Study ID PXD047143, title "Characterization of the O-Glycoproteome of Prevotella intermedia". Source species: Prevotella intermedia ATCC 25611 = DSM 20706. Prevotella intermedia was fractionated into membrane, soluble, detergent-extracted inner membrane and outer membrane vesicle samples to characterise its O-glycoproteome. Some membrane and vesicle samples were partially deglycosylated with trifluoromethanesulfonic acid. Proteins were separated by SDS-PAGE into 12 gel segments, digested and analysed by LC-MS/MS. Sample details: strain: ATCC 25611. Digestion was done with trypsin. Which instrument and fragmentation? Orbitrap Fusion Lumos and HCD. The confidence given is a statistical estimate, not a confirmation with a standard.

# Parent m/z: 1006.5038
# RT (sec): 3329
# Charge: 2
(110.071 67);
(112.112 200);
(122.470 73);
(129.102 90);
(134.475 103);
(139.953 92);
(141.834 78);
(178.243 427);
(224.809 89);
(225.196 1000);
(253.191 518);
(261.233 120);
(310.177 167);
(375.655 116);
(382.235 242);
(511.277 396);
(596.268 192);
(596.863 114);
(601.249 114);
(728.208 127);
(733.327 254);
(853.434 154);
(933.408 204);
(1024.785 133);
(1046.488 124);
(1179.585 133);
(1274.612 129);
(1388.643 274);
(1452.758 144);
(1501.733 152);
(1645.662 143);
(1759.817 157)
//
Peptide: [+26.0157]-LIEELNDLLAEHGNDYK
Estimated probability: 80%
Fragment assignments:
- 110.071: imm H
- 112.112: a1
- 129.102: y1-H2O
- 225.196: a2
- 253.191: b2
- 310.177: y2
- 382.235: b3
- 511.277: b4
- 596.268: y5
- 733.327: y6
- 853.434: b7
- 933.408: y8
- 1046.488: y9
- 1274.612: y11
- 1388.643: y12
- 1501.733: y13
- 1759.817: y15